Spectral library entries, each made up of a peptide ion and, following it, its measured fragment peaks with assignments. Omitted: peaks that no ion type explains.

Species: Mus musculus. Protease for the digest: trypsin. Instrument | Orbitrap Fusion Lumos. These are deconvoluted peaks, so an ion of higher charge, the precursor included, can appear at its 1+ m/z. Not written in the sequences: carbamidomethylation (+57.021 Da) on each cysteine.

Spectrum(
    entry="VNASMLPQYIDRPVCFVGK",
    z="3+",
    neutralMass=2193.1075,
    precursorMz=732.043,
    msms=[(158.0927,1,"internal NA-CO"),(186.0870,3,"internal NA"),(186.1231,3,"a_2"),(191.0832,1,"internal SM-CO"),(197.0918,4,"b_2-NH3"),(204.1341,8,"y_2"),(214.1188,13,"b_2"),(219.0795,3,"internal SM"),(226.1189,4,"internal PQ"),(272.1088,6,"internal ASM-H2O"),(285.1563,5,"b_3"),(290.1173,2,"internal ASM"),(303.2027,3,"y_3"),(355.1652,1,"b_4-NH3"),(389.1813,3,"internal PQY"),(450.2714,2,"y_4"),(502.2680,1,"internal LPQY"),(504.2287,15,"internal PVCF"),(610.3034,2,"y_5"),(617.2892,3,"internal PQYID"),(677.3541,2,"y_11(2+)"),(781.4025,3,"y_13-NH3(2+)"),(903.4598,1,"y_15-NH3(2+)"),(962.5221,6,"y_8"),(1077.5524,5,"y_9"),(1190.6276,5,"y_10"),(1353.6990,7,"y_11"),(1578.8112,100,"y_13"),(1691.8914,16,"y_14"),(1822.9362,9,"y_15"),(1909.9661,20,"y_16"),(1981.0031,18,"y_17"),(2095.0366,5,"y_18")]
)
Certainty: 99%